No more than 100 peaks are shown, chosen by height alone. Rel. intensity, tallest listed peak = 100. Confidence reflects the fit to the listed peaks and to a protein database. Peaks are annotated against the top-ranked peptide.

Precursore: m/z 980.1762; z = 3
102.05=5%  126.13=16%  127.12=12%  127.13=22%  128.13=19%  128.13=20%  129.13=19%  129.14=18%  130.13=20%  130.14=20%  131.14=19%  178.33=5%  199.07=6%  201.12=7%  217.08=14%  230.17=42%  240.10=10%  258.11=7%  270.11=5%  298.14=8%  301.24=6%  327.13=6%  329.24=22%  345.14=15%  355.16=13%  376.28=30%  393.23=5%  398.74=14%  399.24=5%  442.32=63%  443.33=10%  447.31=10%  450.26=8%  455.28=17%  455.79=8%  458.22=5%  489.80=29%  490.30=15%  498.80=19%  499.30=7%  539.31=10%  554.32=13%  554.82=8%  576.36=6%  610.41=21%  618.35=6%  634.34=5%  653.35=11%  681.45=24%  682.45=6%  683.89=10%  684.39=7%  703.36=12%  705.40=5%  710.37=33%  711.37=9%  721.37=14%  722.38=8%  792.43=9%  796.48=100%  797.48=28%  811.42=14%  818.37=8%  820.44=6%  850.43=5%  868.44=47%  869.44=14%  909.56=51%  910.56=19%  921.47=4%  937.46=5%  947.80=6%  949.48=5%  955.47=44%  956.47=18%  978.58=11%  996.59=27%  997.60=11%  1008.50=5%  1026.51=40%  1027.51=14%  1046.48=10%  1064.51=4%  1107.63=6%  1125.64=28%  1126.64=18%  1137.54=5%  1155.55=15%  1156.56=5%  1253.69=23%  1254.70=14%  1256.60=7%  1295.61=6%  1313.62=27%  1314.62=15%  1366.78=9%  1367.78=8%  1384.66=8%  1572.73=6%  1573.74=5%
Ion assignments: 102.05 immonium E, 126.13 reporter, 127.12 reporter, 127.13 reporter, 128.13 reporter, 128.13 reporter, 129.13 reporter, 129.14 reporter, 130.13 reporter, 130.14 reporter, 131.14 reporter, 199.07 int SE-H2O, 201.12 int LS, 217.08 int SE, 230.17 whole tag, 240.10 int EQ-H2O, 258.11 int EQ, 301.24 a1, 327.13 int SEQ-H2O, 329.24 b1, 345.14 int SEQ, 355.16 int PAAD, 376.28 y1, 442.32 b2, 443.33 b2 isotope, 458.22 int LSEQ, 539.31 y2, 610.41 b4, 653.35 y3, 681.45 b5, 682.45 b5 isotope, 710.37 y4, 711.37 y4 isotope, 796.48 b6, 797.48 b6 isotope, 811.42 y5, 850.43 y6-H2O, 868.44 y6, 869.44 y6 isotope, 909.56 b7, 910.56 b7 isotope, 937.46 y7-H2O, 955.47 y7, 956.47 y7 isotope, 996.59 b8, 997.60 b8 isotope, 1008.50 y8-H2O, 1026.51 y8, 1027.51 y8 isotope, 1107.63 b9-H2O, 1125.64 b9, 1126.64 b9 isotope, 1137.54 y9-H2O, 1155.55 y9, 1156.56 y9 isotope, 1253.69 b10, 1254.70 b10 isotope, 1256.60 y10, 1295.61 y11-H2O, 1313.62 y11, 1314.62 y11 isotope, 1366.78 b11, 1367.78 b11 isotope, 1384.66 y12, 1572.73 y14, 1573.74 y14 isotope
Match: [TMT6plex]-VIPAADLSEQISTAGTEASGTGNM[Dioxidation]K[TMT6plex]
Estimated confidence: fairly high, 90%
PTMs: a TMT 6/10/11-plex tag on the N-terminus, dioxidation on M24 and a TMT 6/10/11-plex tag on K25 | Formula: C117[13C]8H210N30[15N]2O46S | Monoisotopic mass: 2937.5007 Da | Precursor mass error: +2.1 ppm | Cleavages seen: 22 of 24 | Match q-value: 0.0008 | Measured neutral mass: 2937.507 Da | Stretches of unproven order: P3-A4, S12-T13

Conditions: The sample analysed here came from Mus musculus. Experimental condition: strain: C57BL/6J; material: quadriceps muscle; extract: TiO2 phosphopeptide enrichment (acetyl-lysine flow-through); sex: male; mixed groups: young, aged, aged + Corylin, pooled reference. Digestion enzyme: trypsin. Acquisition was done on Orbitrap Fusion Lumos.